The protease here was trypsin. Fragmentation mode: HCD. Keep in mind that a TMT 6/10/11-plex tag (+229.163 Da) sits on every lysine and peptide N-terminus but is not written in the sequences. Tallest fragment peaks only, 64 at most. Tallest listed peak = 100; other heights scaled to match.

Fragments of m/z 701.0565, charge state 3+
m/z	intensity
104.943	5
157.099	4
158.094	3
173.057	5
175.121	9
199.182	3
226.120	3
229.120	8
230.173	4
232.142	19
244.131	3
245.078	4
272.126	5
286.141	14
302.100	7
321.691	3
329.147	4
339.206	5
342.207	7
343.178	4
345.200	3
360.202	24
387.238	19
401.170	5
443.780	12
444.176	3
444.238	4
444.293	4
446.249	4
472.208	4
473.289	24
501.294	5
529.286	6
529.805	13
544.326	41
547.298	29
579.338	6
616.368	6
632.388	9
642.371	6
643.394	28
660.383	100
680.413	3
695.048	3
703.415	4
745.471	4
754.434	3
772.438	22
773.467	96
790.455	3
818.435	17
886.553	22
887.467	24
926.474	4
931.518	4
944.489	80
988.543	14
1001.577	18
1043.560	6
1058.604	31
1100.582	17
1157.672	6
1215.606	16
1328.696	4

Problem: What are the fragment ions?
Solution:
- 157.099: internal GV
- 158.094: y1-NH3
- 173.057: internal DG
- 175.121: y1
- 229.120: internal ID
- 230.173: whole tag
- 232.142: y2
- 245.078: internal DE
- 272.126: internal DGV
- 286.141: internal IDG
- 302.100: internal GDE
- 329.147: internal DGVG
- 342.207: internal IID
- 343.178: y3-NH3
- 345.200: b1
- 360.202: y3
- 401.170: internal VGDE
- 444.238: y8++
- 446.249: b2
- 473.289: y4
- 529.286: b3-H2O
- 544.326: y5
- 547.298: b3
- 632.388: a4
- 642.371: b4-H2O
- 643.394: y6
- 660.383: b4
- 695.048: p-H2O+++
- 745.471: a5
- 754.434: y7-H2O
- 772.438: y7
- 773.467: b5
- 886.553: b6
- 887.467: y8
- 926.474: y9-H2O
- 944.489: y9
- 1001.577: b7
- 1043.560: y10
- 1058.604: b8
- 1100.582: y11
- 1157.672: b9
- 1215.606: y12
- 1328.696: y13

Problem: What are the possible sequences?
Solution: DTTIIIDGVGDEVAIQGR, probability 99%